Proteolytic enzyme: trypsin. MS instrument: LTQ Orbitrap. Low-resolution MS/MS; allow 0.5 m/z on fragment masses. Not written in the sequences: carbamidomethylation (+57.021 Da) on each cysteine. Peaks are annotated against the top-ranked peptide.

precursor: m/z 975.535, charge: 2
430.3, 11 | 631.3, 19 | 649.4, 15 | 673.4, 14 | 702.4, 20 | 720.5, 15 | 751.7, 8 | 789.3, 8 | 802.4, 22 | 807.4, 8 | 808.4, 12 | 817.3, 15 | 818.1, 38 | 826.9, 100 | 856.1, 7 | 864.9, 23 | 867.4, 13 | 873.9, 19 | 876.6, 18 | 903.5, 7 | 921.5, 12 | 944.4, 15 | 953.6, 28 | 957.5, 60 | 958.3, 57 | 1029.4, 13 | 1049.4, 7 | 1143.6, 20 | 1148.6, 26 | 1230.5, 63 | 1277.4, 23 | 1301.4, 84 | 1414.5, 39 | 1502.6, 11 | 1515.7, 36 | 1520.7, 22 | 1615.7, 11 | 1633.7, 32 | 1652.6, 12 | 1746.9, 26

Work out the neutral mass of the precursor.
Using (m/z − 1.00728) × 2, the mass is 1949.055 Da.

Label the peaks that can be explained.
- y4, 430.3
- y7 +GSV, 673.4
- y8 +E, 802.4
- y11 +AGV, 1029.4
- y12 +N, 1143.6
- y13 +S, 1230.5
- y14 +A, 1301.4
- y15 +I, 1414.5
- y16 +T, 1515.7
- y17 +H, 1652.6
- y17^2, 826.9
- y18^2 +V, 876.6
- b6, 649.4
- b7 +A, 720.5
- b8 +S, 807.4
- b9 +N, 921.5
- b11 +AG, 1049.4
- b12 +V, 1148.6
- b13 +E, 1277.4
- b16 +GSV, 1520.7
- b17 +I, 1633.7
- b17^2, 817.3
- b18 +I, 1746.9
- b18^2, 873.9
- y17-H2O^2, 818.1
- y18-H2O^2, 867.4
- b6-H2O, 631.3
- b7-H2O, 702.4
- b8-H2O, 789.3
- b9-H2O, 903.5
- b16-H2O, 1502.6
- b17-H2O, 1615.7

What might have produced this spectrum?
1. TPVHTIASNAGVEGSVIIGK (confidence 99%)